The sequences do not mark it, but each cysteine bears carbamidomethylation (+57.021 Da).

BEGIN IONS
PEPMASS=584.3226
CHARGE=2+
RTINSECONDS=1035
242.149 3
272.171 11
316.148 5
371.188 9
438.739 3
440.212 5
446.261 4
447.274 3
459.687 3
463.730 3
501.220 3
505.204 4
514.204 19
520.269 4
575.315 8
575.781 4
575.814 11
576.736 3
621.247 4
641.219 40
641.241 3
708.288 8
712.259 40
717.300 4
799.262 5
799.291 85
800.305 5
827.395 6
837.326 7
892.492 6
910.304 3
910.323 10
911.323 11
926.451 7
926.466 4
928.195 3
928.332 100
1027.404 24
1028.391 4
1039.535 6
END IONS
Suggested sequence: KLVEDHGIEK (prob. 0.90)
Calculated monoisotopic mass: 1166.6295 Da
Bond coverage: 5 of 9
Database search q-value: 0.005
Protein match: Pyruvate synthase subunit PorA (NEF87_002874, A0ABY6HVV1)
Residues: 314-323
Species: Candidatus Lokiarchaeum
Observed mass: 1166.631 Da
Stretches of unproven order: E4-H6, G7-I8, E9-K10
Assignments:
  446.261 y4
  463.730 y8^2+
  520.269 y9^2+
  575.315 precursor-18^2+
  575.814 precursor-17^2+
  827.395 y7
  892.492 b8
  926.451 y8
  1039.535 y9

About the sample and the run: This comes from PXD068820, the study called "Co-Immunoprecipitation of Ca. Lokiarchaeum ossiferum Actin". Biological source: Candidatus Lokiarchaeum ossiferum. The study asks which proteins interact with the archaeal actin homologue (Lokiactin) in the Asgard archaeon Candidatus Lokiarchaeum ossiferum, as part of work on actin-dependent protrusion dynamics and crawling motility. Formaldehyde-crosslinked enrichment cultures were lysed, and Lokiactin complexes were immunoprecipitated with an anti-Lokiactin antibody, with IgG beads as the negative control, in replicate pull-downs. Sample details: material: formaldehyde-crosslinked cell lysate; treatment: IgG beads (control); extract: immunoprecipitation, on-bead digest. Proteolytic enzyme: trypsin. Data were collected on timsTOF HT.